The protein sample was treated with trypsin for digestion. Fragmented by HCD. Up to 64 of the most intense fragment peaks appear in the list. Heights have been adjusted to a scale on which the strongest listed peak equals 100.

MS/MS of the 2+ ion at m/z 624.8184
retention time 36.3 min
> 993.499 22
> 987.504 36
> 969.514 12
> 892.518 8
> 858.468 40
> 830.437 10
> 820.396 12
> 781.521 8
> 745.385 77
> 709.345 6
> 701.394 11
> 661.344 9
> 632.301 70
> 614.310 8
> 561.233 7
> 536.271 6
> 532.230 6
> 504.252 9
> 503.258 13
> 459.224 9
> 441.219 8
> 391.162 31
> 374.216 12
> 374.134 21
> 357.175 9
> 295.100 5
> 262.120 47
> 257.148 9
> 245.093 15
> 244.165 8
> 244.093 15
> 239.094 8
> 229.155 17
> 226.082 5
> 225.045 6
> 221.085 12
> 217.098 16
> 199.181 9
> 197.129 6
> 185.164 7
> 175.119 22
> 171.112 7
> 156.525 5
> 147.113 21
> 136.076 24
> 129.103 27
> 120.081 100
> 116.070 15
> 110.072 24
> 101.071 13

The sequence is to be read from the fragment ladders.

Precursor m/z 624.8184, charge 2+, neutral mass 1247.622 Da.

Start at 19.018 (water plus a proton) and follow the y series from the C-terminus:
y1 175.119: +156.101 = R
y3 374.216: +199.097 = a gap that may be A + Q (this step gives no order)
y4 503.258: +129.042 = E
y5 632.301: +129.043 = E
y6 745.385: +113.084 = L/I
y7 858.468: +113.083 = L/I
y8 987.504: +129.036 = E
From the last y ion to the whole peptide (MH+): 261.13 = a gap that may be F + N (this step gives no order)

The b series is read from the N-terminus and starts from a proton (1.007):
b2 262.120: +261.113 = a gap that may be F + N (this step gives no order)
b3 391.162: +129.042 = E

These singly charged ions give only part of the sequence: [261.113 Da]ELLEE[199.097 Da]R. Each L may be isoleucine.

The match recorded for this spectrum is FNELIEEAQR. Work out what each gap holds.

261.113 Da is FN, whose residues add up to 261.111.
199.097 Da is AQ, whose residues add up to 199.096.
Calculated mass 1247.615 Da; observed 1247.622 Da.

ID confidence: very strong
Peak labels:
ion	m/z
Imm-Q	101.071
Imm-F	120.081
y1	175.119
int. NE-H2O	226.082
int. NE	244.093
b2-NH3	245.093
b2	262.120
int. NEL	357.175
b3-NH3	374.134
y3	374.216
b3	391.162
y4	503.258
y5	632.301
y6	745.385
y7	858.468
y8	987.504